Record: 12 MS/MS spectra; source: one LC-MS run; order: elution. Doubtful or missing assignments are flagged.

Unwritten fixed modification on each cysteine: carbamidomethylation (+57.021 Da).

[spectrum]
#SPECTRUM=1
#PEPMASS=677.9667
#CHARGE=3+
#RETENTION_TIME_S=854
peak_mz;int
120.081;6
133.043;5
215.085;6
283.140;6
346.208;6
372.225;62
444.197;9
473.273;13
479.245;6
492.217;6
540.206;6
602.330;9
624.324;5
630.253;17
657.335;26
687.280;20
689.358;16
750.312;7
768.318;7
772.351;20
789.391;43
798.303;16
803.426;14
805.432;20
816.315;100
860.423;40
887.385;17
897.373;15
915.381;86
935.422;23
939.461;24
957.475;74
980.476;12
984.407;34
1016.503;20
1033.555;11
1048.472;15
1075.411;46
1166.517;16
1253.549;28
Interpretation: FTDEHGEVCPANW(ox)TPGAK (leaning, 75%)
Observed mass: 2030.878 Da
Annotation: imm F (120.081), imm C(cam) (133.043), internal PAN (283.140), y4 (372.225), y5 (473.273), y9++ (479.245), b5 (630.253), y6-H2O (657.335), b6 (687.280), y7-NH3 (772.351), y7 (789.391), b7-H2O (798.303), b7 (816.315), y8 (860.423), a8 (887.385), b8-H2O (897.373), b8 (915.381), y9-H2O (939.461), y9 (957.475), b9 (1075.411)

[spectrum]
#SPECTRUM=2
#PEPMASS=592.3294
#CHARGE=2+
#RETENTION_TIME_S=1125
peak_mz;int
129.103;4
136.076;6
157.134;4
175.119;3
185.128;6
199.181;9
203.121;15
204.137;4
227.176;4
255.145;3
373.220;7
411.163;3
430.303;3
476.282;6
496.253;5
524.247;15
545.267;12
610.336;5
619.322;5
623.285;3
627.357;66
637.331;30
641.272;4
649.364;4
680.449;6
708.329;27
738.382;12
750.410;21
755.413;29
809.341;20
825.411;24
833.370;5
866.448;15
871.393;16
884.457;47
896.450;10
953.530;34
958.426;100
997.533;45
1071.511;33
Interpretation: ALLEQPNGIAR with an M+2 precursor (confident, 99%)
Backbone bonds with an ion: 5 of 10; Observed mass: 1182.644 Da (M+2 peak)
Annotation: a2 (157.134), y1 (175.119), b2 (185.128), y6-NH3 (610.336), y6 (627.357), y7-NH3 (738.382), y7 (755.413), y8-H2O (866.448), y8 (884.457), y9 (997.533)

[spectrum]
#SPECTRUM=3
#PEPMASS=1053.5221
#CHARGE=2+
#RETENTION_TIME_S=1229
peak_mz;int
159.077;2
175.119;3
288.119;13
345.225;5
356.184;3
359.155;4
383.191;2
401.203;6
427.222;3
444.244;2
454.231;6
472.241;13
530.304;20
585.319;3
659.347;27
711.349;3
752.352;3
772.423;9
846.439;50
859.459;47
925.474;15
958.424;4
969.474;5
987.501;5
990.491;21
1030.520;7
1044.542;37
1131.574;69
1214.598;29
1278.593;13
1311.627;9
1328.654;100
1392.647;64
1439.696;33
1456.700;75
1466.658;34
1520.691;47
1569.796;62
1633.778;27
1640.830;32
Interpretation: SAEIALQNM(ox)SGQSIEGQAVR with an M+1 precursor (confident, 99%)
Backbone bonds with an ion: 15 of 19; Observed mass: 2105.030 Da (M+1 peak)
Annotation: b2 (159.077), y1 (175.119), b3 (288.119), y3 (345.225), b4-H2O (383.191), b4 (401.203), a5 (444.244), b5-H2O (454.231), b5 (472.241), y5 (530.304), b6 (585.319), y6 (659.347), y14-NH3++ (752.352), y7 (772.423), y8 (859.459), y10 (1044.542), y11 (1131.574), y12 (1278.593), y13-CH4SO (1328.654), y13 (1392.647), y14 (1520.691), y15-CH4SO (1569.796), y15 (1633.778), y16-CH4SO (1640.830)

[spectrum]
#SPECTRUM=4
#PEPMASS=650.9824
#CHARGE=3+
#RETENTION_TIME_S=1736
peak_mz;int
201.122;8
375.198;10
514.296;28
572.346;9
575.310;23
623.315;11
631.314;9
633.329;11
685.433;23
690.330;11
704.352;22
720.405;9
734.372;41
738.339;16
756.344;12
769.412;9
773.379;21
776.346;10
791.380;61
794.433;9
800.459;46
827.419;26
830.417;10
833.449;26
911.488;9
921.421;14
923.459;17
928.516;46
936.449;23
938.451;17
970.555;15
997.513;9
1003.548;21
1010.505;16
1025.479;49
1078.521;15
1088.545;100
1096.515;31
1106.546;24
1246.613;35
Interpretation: ASSGAPTPSVASFSESLNNK (fairly confident, 90%)
Backbone bonds with an ion: 9 of 19; Observed mass: 1949.925 Da
Annotation: y3 (375.198), y5 (575.310), y13++ (690.330), y6 (704.352), b9-H2O (738.339), b9 (756.344), y7-H2O (773.379), y7 (791.380), y8-NH3 (921.421), y8 (938.451), y9 (1025.479), y10 (1096.515)

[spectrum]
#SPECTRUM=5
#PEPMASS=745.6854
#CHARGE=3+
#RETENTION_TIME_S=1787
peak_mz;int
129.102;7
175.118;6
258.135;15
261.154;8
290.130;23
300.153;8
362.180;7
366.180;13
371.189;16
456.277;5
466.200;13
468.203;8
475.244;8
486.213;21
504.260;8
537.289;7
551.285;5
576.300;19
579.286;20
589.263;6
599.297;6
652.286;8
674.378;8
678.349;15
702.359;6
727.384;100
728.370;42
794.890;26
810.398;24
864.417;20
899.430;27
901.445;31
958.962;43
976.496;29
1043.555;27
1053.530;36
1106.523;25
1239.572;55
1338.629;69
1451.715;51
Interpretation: MWDAAAHLVADDKSFTAEQK with an M+1 precursor (confident, 99%)
Backbone bonds with an ion: 11 of 19; Observed mass: 2234.034 Da (M+1 peak)
Annotation: y1-H2O (129.102), a2 (290.130), y6++ (362.180), y4 (475.244), y5 (576.300), y14++ (794.890), y7 (810.398), y17++ (901.445), y18++ (958.962), y9 (1053.530), y11 (1239.572), y12 (1338.629), y13 (1451.715)

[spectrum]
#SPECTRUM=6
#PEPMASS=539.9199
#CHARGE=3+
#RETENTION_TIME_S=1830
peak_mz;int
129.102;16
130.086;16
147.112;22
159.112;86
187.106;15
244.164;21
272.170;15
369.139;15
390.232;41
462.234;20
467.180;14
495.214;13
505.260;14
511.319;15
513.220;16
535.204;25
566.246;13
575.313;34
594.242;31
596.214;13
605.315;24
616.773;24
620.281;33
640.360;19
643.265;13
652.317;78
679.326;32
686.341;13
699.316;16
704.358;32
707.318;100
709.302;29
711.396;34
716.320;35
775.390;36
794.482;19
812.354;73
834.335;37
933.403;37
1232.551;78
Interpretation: SVQAGELVCFDSGVK with a sodium ion in place of a proton (+21.982 Da) (unlocalised) (fairly confident, 90%)
Observed mass: 1616.738 Da
Annotation: y1-H2O (129.102), y1-NH3 (130.086), y1 (147.112), a2 (159.112), b2 (187.106), y4 (390.232), y5 (505.260), b6 (594.242), y11++ (616.773), y6 (652.317), y13-H2O++ (707.318), y13++ (716.320), y7 (812.354), y11 (1232.551)

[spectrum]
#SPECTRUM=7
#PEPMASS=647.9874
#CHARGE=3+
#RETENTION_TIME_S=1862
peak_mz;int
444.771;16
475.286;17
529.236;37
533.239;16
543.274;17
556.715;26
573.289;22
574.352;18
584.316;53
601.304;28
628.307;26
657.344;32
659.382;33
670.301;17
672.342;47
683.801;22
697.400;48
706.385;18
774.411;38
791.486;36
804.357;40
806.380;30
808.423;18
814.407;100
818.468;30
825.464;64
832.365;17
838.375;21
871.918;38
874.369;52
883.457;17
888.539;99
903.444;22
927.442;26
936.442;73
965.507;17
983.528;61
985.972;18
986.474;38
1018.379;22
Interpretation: DYIHVMDLAN(deam)GHVAAVSK with an M+1 precursor (leaning, 80%)
Observed mass: 1940.940 Da (M+1 peak)
Annotation: y5 (475.286), b4 (529.236), y6 (574.352), b5 (628.307), b7 (874.369), y9 (883.457)

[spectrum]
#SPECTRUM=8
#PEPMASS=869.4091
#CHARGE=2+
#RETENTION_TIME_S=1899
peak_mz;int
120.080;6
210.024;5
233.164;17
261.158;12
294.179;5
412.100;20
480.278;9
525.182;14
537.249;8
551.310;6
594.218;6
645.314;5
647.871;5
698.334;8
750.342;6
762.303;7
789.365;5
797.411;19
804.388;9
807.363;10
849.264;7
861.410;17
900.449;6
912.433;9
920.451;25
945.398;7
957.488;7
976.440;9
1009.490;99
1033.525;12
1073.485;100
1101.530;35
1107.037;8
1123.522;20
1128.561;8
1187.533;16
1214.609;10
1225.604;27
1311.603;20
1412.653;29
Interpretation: FLTSTNPDYM(ox)ASVFK with an M+1 precursor (confident, 99%)
Backbone bonds with an ion: 8 of 14; Observed mass: 1736.804 Da (M+1 peak)
Annotation: imm F (120.080), a2 (233.164), b2 (261.158), y2 (294.179), y4 (480.278), y9++ (537.249), y5 (551.310), internal PDYM(ox)A (594.218), y7-CH4SO (797.411), y7 (861.410), y8 (976.440), y9-CH4SO (1009.490), y9 (1073.485), y10 (1187.533), y13-CH4SO (1412.653)

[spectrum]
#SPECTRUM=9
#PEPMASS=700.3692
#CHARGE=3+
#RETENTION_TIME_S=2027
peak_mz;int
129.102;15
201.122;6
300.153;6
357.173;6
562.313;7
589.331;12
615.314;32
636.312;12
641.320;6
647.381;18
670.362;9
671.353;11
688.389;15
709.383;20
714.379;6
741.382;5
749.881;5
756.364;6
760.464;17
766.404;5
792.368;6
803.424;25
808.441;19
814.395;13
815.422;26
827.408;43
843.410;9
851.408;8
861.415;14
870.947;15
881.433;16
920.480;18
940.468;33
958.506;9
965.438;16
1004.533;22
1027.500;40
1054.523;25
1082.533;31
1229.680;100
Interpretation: DLKLENIMLSHDVGGGTVAK with an M+2 precursor (fairly confident, 90%)
Backbone bonds with an ion: 9 of 19; Observed mass: 2098.086 Da (M+2 peak)
Annotation: y1-H2O (129.102), a2 (201.122), internal LEN (357.173), y7 (589.331), y13++ (636.312), y8-NH3 (671.353), y8 (688.389), y15++ (749.881), y9 (803.424), b7-H2O (808.441), y16++ (814.395), y17++ (870.947), y10 (940.468), y11 (1027.500)

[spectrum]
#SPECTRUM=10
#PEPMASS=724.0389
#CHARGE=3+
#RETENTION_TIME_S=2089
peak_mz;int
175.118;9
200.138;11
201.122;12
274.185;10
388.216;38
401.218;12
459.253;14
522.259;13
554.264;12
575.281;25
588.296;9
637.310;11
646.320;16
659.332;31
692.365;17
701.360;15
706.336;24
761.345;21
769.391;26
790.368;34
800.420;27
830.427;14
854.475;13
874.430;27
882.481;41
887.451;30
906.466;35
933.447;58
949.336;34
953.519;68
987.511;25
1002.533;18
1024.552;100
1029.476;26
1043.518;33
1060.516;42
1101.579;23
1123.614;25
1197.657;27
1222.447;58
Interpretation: ALFVHSGGLAAVQQMAEAPGSK with an M+1 precursor (fairly confident, 85%)
Backbone bonds with an ion: 10 of 21; Observed mass: 2169.095 Da (M+1 peak)
Annotation: y4 (388.216), y5 (459.253), y6 (588.296), y7 (659.332), b8 (769.391), y8 (790.368), b9 (882.481), b10 (953.519), b11 (1024.552), y10-NH3 (1029.476), b12 (1123.614)

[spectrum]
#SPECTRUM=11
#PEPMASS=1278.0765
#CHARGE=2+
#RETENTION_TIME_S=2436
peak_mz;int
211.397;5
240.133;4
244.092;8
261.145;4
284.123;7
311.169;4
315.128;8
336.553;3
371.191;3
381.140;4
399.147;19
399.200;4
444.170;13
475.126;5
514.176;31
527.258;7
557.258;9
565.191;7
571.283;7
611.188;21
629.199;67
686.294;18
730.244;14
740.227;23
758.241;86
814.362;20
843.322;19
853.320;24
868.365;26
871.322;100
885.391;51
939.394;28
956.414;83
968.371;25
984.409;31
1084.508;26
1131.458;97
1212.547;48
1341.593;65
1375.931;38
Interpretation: NEAELEQAAQQPLPADDDDELLE with an M+2 precursor (confident, 99%)
Backbone bonds with an ion: 12 of 22; Observed mass: 2554.138 Da (M+2 peak)
Annotation: b2 (244.092), y2 (261.145), internal PAD (284.123), b3 (315.128), internal LEQ (371.191), internal PADD (399.147), b4 (444.170), internal DDDE (475.126), internal PADDD (514.176), b5 (557.258), internal PADDDD (629.199), b6 (686.294), b7 (814.362), b8-NH3 (868.365), b8 (885.391), b9-NH3 (939.394), b9 (956.414), b10 (1084.508), y10 (1131.458), b11 (1212.547), y12 (1341.593)

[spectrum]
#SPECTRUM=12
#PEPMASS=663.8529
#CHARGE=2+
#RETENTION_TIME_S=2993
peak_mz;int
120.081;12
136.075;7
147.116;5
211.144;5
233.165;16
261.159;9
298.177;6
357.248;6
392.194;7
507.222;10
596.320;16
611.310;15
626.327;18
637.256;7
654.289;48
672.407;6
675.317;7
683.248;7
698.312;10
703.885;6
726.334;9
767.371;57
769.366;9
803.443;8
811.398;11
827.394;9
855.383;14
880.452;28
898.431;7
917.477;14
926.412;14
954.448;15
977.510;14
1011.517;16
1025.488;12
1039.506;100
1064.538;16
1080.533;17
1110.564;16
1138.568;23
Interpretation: IFSPLIFDNMK with an M+2 precursor (confident, 99%)
Backbone bonds with an ion: 7 of 10; Observed mass: 1325.691 Da (M+2 peak)
Annotation: imm F (120.081), a2 (233.165), b2 (261.159), internal SPL (298.177), y3 (392.194), y4 (507.222), y5-NH3 (637.256), y5 (654.289), y6 (767.371), y7 (880.452), y8 (977.510), y9 (1064.538)

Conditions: Sample from Polytomella sp. SAG 198.80. Sample conditions: strain: SAG 198.80; material: cells; medium: HAP medium with acetate (1 gC/L); time: exponential growth phase. The proteins underwent trypsin digestion. Recorded on Q Exactive HF.